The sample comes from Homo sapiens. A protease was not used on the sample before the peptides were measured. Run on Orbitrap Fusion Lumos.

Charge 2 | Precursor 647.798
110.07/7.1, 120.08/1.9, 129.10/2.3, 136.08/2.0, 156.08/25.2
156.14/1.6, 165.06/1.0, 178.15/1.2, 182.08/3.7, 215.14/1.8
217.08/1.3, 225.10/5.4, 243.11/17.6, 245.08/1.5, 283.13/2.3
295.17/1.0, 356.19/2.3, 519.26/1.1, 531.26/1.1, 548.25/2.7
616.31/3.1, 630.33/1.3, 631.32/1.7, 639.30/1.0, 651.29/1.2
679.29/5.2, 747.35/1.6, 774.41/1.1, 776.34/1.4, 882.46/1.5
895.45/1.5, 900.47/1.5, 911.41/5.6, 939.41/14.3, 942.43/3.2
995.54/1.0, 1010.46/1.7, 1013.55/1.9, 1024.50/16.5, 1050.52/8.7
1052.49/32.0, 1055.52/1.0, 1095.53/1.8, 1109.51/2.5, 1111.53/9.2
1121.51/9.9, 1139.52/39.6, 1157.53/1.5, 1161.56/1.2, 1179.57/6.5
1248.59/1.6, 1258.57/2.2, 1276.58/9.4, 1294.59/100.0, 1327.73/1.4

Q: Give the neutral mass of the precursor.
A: 1293.581 Da. Working: subtract the proton mass 1.00728 from the m/z, then multiply by 2.

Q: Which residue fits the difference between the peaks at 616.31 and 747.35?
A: The gap comes to 131.04. The residue that fits is methionine (M), residue mass 131.04.

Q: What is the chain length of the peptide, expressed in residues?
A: 10 residues.

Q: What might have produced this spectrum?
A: DEFRMPYLSH, 99%

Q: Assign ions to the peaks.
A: 110.07 imm(H), 120.08 imm(F), 136.08 imm(Y), 156.08 y1+, 217.08 a2+, 225.10 y2-H2O+, 243.11 y2+, 245.08 b2+, 356.19 y3+, 519.26 y4+, 548.25 b4+, 616.31 y5+, 651.29 a5+, 679.29 b5+, 747.35 y6+, 776.34 b6+, 911.41 a7+, 939.41 b7+, 1024.50 a8+, 1050.52 y8+, 1052.49 b8+, 1111.53 a9+, 1121.51 b9-H2O+, 1139.52 b9+, 1161.56 y9-H2O+, 1179.57 y9+, 1294.59 prec+

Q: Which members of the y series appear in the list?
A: y1, y2, y3, y4, y5, y6, y8 and y9.

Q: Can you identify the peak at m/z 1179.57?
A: Assignment for m/z 1179.57: y9+, i.e. the last 9 residues (EFRMPYLSH), charge 1+.